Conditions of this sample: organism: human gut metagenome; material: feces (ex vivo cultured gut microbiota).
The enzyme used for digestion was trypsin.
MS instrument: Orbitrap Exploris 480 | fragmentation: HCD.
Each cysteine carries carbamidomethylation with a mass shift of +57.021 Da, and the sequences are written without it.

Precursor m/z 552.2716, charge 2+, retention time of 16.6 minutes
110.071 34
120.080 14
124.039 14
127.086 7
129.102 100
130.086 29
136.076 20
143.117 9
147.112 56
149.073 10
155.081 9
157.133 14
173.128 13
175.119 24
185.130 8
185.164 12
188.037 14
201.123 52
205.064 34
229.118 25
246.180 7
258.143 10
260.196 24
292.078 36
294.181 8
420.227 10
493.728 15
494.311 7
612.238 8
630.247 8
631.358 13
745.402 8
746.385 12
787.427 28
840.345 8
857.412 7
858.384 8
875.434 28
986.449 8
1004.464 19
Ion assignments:
mz,ion
147.112,y(1)
246.180,y(2)
631.358,y(5)
746.385,y(6)
875.434,y(7)
1004.464,y(8)
229.118,b(2)
129.102,y(1)-H2O
130.086,y(1)-NH3
857.412,y(7)-H2O
986.449,y(8)-H2O
493.728,y(8)-H2O^2
840.345,b(7)-H2O
201.123,a(2)
110.071,immonium H
120.080,immonium F
Candidate peptides:
* VEEDHFTVK - 0.99
PTMs: none; Share of listed intensity explained: 56%; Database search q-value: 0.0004; Neutral mass: 1102.529 Da; Order not fixed by the main ion series: H5-T7